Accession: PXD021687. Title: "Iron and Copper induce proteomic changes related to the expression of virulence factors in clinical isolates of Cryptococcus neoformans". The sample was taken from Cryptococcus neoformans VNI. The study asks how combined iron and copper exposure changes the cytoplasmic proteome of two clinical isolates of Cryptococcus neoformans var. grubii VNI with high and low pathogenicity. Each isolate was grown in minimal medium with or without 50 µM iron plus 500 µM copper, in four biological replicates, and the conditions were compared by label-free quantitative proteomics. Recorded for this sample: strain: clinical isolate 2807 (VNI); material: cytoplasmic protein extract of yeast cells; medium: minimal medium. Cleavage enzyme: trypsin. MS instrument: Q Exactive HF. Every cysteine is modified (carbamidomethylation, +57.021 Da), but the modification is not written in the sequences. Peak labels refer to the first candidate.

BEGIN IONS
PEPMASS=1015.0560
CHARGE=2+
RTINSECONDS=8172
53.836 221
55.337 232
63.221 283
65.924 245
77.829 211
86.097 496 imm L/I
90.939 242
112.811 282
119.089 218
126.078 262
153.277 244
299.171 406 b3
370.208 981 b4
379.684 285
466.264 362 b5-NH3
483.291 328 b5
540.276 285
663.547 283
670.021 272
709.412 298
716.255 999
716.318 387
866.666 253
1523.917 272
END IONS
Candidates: {"ALNALSTPLFNALNAELEK": "tentative, 60%"}
Observed mass: 2028.097 Da